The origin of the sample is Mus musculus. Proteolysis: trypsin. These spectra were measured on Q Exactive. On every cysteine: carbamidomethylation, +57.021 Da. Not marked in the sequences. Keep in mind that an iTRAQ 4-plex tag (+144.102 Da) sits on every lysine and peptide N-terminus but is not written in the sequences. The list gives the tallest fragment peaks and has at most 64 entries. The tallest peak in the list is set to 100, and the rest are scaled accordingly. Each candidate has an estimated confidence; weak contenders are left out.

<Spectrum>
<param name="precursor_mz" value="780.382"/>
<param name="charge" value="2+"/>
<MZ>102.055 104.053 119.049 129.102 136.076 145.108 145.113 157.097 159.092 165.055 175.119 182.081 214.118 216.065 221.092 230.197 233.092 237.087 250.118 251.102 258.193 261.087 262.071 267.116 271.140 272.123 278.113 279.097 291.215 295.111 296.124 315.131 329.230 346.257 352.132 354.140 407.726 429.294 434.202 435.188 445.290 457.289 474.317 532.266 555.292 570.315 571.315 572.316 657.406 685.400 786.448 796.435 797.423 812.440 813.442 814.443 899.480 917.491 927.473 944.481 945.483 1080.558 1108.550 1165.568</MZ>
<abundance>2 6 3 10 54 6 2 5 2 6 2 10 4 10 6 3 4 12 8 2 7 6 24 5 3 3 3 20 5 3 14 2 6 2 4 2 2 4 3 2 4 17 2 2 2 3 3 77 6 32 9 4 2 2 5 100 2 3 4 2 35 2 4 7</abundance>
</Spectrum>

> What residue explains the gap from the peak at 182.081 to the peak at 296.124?
A residue mass of 114.043, that of asparagine (N), matches the observed gap of 114.043.

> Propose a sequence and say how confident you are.
IAQDLEMYGVNY
Reliability: 99%

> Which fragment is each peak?
102.055 -> imm. E | 104.053 -> imm. M | 129.102 -> int(GV-CO) | 136.076 -> imm. Y | 145.108 -> whole tag | 157.097 -> int(GV) | 182.081 -> y1+ | 214.118 -> int(VN) | 221.092 -> int(YG) | 230.197 -> a1+ | 258.193 -> b1+ | 267.116 -> int(MY-CO) | 271.140 -> int(GVN) | 278.113 -> y2-H2O+ | 279.097 -> y2-NH3+ | 295.111 -> int(MY) | 296.124 -> y2+ | 315.131 -> int(AQD) | 329.230 -> b2+ | 352.132 -> int(MYG) | 429.294 -> a3+ | 434.202 -> y4-H2O+ | 435.188 -> y4-NH3+ | 457.289 -> b3+ | 555.292 -> b4-NH3+ | 572.316 -> b4+ | 657.406 -> a5+ | 685.400 -> b5+ | 786.448 -> a6+ | 796.435 -> b6-H2O+ | 797.423 -> b6-NH3+ | 814.443 -> b6+ | 917.491 -> a7+ | 927.473 -> b7-H2O+ | 945.483 -> b7+ | 1080.558 -> a8+ | 1108.550 -> b8+ | 1165.568 -> b9+

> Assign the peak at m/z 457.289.
m/z 457.289 is b3+: the first 3 residues (IAQ), charge 1+.

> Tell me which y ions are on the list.
y1 and y2.